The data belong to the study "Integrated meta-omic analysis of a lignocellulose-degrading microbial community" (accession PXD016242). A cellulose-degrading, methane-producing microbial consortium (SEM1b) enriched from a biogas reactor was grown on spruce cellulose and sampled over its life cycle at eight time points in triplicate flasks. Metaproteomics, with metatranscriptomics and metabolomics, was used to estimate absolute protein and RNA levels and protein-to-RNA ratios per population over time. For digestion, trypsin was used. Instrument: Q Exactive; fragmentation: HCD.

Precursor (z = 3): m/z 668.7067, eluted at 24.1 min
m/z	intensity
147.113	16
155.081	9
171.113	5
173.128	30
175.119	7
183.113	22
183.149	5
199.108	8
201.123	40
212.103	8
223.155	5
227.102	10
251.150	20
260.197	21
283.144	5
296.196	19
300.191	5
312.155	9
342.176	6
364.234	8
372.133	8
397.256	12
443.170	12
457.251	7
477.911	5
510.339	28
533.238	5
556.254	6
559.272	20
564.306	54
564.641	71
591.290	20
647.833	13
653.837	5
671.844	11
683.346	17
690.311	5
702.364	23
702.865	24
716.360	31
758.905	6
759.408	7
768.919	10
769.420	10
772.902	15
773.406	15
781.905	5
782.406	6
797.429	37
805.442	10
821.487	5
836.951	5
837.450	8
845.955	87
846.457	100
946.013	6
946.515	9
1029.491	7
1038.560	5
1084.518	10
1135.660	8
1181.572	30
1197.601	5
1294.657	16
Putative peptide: ISLPGGC(+57.02)AIGTRPVDLHLK
Assignment confidence: 99%
Modified residues: carbamidomethylation on C7
Monoisotopic mass: 2003.0986 Da
Share of listed intensity explained: 61%
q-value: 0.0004
Observed mass: 2003.098 Da
Residues the ladder does not order: G6-I9, G10-R12, P13-D15
Assigned peaks: 147.113 y(1) | 173.128 a(2) | 183.113 b(2)-H2O | 201.123 b(2) | 212.103 int. PGG | 260.197 y(2) | 296.196 b(3)-H2O | 312.155 int. PVD | 364.234 int. LHL | 372.133 int. PGGC(+57.02) | 397.256 y(3) | 443.170 int. PGGC(+57.02)A | 510.339 y(4) | 556.254 int. PGGC(+57.02)AI | 564.306 y(16)+++ | 564.641 y(16)+++ 13C | 768.919 y(14)++ | 769.420 y(14)++ 13C | 797.429 y(15)++ | 821.487 y(7) | 836.951 y(16)-H2O++ | 837.450 y(16)-NH3++ | 845.955 y(16)++ | 846.457 y(16)++ 13C | 946.013 y(18)++ | 946.515 y(18)++ 13C | 1135.660 y(10)